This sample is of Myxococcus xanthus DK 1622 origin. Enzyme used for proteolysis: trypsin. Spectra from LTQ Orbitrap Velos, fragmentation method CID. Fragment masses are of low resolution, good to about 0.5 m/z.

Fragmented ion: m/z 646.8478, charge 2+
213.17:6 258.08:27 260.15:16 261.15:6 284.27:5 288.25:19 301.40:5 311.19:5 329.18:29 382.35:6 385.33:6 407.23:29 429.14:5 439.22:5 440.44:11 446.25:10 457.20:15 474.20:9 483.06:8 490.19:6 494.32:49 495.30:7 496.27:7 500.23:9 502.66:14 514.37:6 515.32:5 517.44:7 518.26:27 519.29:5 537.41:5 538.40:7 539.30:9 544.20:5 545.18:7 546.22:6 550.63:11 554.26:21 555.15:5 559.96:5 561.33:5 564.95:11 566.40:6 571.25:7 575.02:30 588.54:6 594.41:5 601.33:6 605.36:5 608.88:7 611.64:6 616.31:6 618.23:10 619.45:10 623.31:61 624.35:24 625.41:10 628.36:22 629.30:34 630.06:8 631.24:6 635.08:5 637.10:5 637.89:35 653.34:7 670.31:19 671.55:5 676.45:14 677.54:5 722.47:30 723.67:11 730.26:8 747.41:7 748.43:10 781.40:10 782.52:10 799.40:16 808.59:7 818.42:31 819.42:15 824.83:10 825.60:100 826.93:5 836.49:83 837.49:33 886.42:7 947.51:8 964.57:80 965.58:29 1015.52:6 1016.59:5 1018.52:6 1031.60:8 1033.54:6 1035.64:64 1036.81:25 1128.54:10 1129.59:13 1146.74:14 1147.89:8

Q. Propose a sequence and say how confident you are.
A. SGLAQNVESFLK
Estimated probability: 99%

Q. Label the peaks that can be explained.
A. 258.08: b3 | 260.15: y2 | 311.19: b4-H2O | 329.18: b4 | 407.23: y3 | 439.22: b5-H2O | 457.20: b5 | 483.06: y8(2+) | 494.32: y4 | 495.30: y4 13C | 518.26: y9(2+) | 554.26: b6-NH3 | 555.15: b6-NH3 13C | 571.25: b6 | 575.02: y10(2+) | 605.36: y5-H2O | 623.31: y5 | 624.35: y5 13C | 637.89: precursor-H2O(2+) | 653.34: b7-NH3 | 670.31: b7 | 722.47: y6 | 723.67: y6 13C | 781.40: b8-H2O | 799.40: b8 | 836.49: y7 | 837.49: y7 13C | 886.42: b9 | 947.51: y8-NH3 | 964.57: y8 | 965.58: y8 13C | 1015.52: b10-H2O | 1018.52: y9-NH3 | 1033.54: b10 | 1035.64: y9 | 1036.81: y9 13C | 1128.54: b11-H2O | 1129.59: b11-NH3

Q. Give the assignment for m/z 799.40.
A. The identity of the m/z 799.40 peak is b8: the first 8 residues (SGLAQNVE), charge 1+.

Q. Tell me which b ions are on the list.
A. b3, b4, b5, b6, b7, b8, b9 and b10.

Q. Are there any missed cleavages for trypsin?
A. No missed cleavages.

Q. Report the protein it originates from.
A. Phasin family protein (MXAN_3079, Q1D7U1), residues 33 to 44.